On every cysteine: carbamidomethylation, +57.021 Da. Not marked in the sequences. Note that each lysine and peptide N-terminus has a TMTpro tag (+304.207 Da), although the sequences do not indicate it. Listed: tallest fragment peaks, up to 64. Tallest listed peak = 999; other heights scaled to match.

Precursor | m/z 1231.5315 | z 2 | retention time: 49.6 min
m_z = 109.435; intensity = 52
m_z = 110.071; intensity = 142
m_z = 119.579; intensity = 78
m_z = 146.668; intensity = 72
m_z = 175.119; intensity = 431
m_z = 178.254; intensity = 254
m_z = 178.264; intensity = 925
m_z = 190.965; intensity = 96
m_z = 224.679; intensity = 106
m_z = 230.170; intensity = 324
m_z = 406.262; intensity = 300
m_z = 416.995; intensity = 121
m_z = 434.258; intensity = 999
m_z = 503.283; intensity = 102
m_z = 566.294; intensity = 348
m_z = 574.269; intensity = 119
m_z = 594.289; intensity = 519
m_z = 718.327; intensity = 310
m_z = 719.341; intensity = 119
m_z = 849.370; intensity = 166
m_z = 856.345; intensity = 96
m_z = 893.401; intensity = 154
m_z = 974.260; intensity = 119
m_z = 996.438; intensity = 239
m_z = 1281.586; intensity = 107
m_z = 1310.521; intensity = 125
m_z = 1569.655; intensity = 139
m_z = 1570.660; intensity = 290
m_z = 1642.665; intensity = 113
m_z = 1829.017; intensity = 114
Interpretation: ECPSDECGAGVFMGSHFDR
Confidence in the match: 99%
Not ruled out: none in contention
Elemental formula: C96[13C]7H153N27[15N]2O35S3
Error: +2.6 ppm
Share of listed intensity explained: 56%
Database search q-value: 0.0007
Protein match: Ubiquitin-ribosomal protein eS31 fusion protein (Rps27a, P62983)
Taxon: Mus musculus
Measured neutral mass: 2461.048 Da
What each peak is:
m_z = 109.435; intensity = 52; assignment = ?
m_z = 110.071; intensity = 142; assignment = H immonium
m_z = 119.579; intensity = 78; assignment = ?
m_z = 146.668; intensity = 72; assignment = ?
m_z = 175.119; intensity = 431; assignment = y1
m_z = 178.254; intensity = 254; assignment = ?
m_z = 178.264; intensity = 925; assignment = ?
m_z = 190.965; intensity = 96; assignment = ?
m_z = 224.679; intensity = 106; assignment = ?
m_z = 230.170; intensity = 324; assignment = ?
m_z = 406.262; intensity = 300; assignment = a1
m_z = 416.995; intensity = 121; assignment = ?
m_z = 434.258; intensity = 999; assignment = b1
m_z = 503.283; intensity = 102; assignment = ?
m_z = 566.294; intensity = 348; assignment = a2
m_z = 574.269; intensity = 119; assignment = y4
m_z = 594.289; intensity = 519; assignment = b2
m_z = 718.327; intensity = 310; assignment = y6
m_z = 719.341; intensity = 119; assignment = ?
m_z = 849.370; intensity = 166; assignment = y7
m_z = 856.345; intensity = 96; assignment = ?
m_z = 893.401; intensity = 154; assignment = b5
m_z = 974.260; intensity = 119; assignment = ?
m_z = 996.438; intensity = 239; assignment = y8
m_z = 1281.586; intensity = 107; assignment = ?
m_z = 1310.521; intensity = 125; assignment = b9
m_z = 1569.655; intensity = 139; assignment = y14
m_z = 1570.660; intensity = 290; assignment = ?
m_z = 1642.665; intensity = 113; assignment = ?
m_z = 1829.017; intensity = 114; assignment = ?

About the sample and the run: The material is from Mus musculus. Conditions of this sample: material: heart. Digest: trypsin. Precursors were fragmented using HCD; instrument: Orbitrap Fusion Lumos.